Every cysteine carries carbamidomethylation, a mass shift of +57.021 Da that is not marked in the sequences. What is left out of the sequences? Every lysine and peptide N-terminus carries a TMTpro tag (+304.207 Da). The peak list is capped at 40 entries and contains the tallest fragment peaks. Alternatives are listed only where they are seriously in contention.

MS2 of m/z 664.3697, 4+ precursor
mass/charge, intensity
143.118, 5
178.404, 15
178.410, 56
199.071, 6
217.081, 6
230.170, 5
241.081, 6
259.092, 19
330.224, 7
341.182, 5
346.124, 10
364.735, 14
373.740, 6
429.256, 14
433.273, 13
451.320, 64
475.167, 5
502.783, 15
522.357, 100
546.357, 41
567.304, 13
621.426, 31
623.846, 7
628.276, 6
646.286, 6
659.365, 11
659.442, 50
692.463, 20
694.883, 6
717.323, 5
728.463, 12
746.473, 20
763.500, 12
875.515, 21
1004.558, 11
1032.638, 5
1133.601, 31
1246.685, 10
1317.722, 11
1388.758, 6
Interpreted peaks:
y1 451.320
y2 522.357
y3 621.426
y4 692.463
y5 763.500
y8 1032.638
b2 433.273
b3 546.357
b4 659.442
b5 746.473
b6 875.515
b7 1004.558
b8 1133.601
b9 1246.685
b10 1317.722
b11 1388.758
y5-17^2 373.740
b5-18 728.463
internal SE-18 199.071
internal SE 217.081
internal EE-18 241.081
internal EE 259.092
internal PTAA 341.182
internal SEE 346.124
internal SEEE 475.167
Best candidate: GAILSEEELAAM(ox)SPTAAAVAK - 0.99
PTMs: oxidation on M12
Intensity explained: 74%
Bond coverage: 16 of 20
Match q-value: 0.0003
From protein: Nucleoprotein TPR (TPR, P12270)
Species: Homo sapiens
Order taken from the database: G1-A2, M12-S13, P14-A16

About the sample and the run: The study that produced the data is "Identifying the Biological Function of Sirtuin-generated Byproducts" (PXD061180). Species: Homo sapiens. The sample: strain: HCT116; material: cell lysate; extract: soluble fraction after 48-58 °C heat gradient; multiplexed treatments: water control, O-acetyl-ADP-ribose, ADP-ribose, nicotinamide, NAD, AMP (1 mM each). The digesting enzyme was trypsin. MS/MS on Orbitrap Fusion Lumos, fragmentation by HCD.